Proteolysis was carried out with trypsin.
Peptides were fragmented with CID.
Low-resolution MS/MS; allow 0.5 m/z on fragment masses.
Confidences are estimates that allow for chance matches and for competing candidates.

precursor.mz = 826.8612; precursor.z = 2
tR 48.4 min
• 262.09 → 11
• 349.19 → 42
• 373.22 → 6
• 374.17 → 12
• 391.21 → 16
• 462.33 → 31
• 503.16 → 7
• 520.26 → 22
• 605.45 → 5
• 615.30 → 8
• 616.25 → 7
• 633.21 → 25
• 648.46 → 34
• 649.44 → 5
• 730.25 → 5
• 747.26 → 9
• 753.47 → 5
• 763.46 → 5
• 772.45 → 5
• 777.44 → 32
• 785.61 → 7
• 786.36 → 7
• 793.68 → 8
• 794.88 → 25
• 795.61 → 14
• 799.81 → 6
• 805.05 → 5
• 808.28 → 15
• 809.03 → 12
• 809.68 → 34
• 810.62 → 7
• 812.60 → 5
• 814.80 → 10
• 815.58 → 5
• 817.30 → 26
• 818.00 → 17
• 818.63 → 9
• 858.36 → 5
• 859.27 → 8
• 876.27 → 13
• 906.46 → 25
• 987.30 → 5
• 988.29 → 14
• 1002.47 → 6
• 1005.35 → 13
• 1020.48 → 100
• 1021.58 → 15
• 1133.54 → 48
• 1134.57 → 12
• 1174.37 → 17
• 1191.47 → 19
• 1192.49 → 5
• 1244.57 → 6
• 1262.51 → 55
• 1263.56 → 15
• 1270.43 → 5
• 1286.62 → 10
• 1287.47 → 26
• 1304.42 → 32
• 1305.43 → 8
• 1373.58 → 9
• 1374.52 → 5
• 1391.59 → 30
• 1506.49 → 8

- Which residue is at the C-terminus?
  It is lysine (K).

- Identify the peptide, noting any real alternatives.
  1. M(ox)NEEINEEWISDK (prob. 99%)

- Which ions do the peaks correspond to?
  1020.48,y8
1262.51,y10
1133.54,y9
349.19,y3
648.46,y5
777.44,y6
1304.42,b10
462.33,y4
1391.59,y11 or b11
1287.47,b10-NH3
633.21,b5
906.46,y7
520.26,b4
1191.47,b9
818.00,prec-H2O(2+)
1174.37,b9-NH3
391.21,b3
1263.56,y10 M+1
1021.58,y8 M+1
988.29,b8-NH3
1005.35,b8
876.27,b7
374.17,b3-NH3
1134.57,y9 M+1
262.09,b2 or y2
1286.62,b10-H2O
747.26,b6
1373.58,b11-H2O or y11-H2O
859.27,b7-NH3
615.30,b5-H2O
1305.43,b10 M+1
1506.49,b12
503.16,b4-NH3
1244.57,y10-H2O
1002.47,y8-H2O
373.22,b3-H2O
987.30,b8-H2O
605.45,a5
649.44,y5 M+1
858.36,b7-H2O
730.25,b6-NH3
753.47,y12(2+)
1192.49,b9 M+1

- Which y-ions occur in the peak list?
  y3, y4, y5, y6, y7, y8, y9, y10 and y12.

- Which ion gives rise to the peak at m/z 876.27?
  m/z 876.27 corresponds to b7, i.e. the first 7 residues (MNEEINE), charge 1+.

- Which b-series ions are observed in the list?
  b3, b4, b5, b6, b7, b8, b9, b10 and b12.

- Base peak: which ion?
  For m/z 1020.48, the assignment is y8: the last 8 residues (NEEWISDK), charge 1+.